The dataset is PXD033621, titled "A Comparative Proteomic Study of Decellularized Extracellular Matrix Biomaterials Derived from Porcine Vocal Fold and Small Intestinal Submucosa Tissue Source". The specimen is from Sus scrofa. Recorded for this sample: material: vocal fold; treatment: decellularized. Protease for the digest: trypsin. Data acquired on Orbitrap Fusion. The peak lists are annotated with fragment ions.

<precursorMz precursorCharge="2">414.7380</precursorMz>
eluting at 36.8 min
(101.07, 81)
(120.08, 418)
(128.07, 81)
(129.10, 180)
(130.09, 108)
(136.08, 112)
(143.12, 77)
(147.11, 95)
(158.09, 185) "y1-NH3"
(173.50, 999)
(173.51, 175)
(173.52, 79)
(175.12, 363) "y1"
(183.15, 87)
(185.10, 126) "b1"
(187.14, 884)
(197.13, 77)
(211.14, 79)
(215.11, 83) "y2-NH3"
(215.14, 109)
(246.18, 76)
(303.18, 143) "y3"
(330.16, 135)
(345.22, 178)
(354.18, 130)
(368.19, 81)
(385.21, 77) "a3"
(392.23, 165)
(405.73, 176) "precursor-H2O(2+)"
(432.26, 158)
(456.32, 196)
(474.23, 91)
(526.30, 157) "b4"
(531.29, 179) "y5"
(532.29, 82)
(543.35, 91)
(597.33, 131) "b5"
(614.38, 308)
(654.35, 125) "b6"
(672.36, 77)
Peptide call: (fo)-RLDLAGR (90%)
Modified residues: formylation on the N-terminus
Elemental formula: C34H61N13O11
Backbone bonds with an ion: 5 of 6
Measured neutral mass: 827.461 Da
Order not shown by the fragments: D3-L4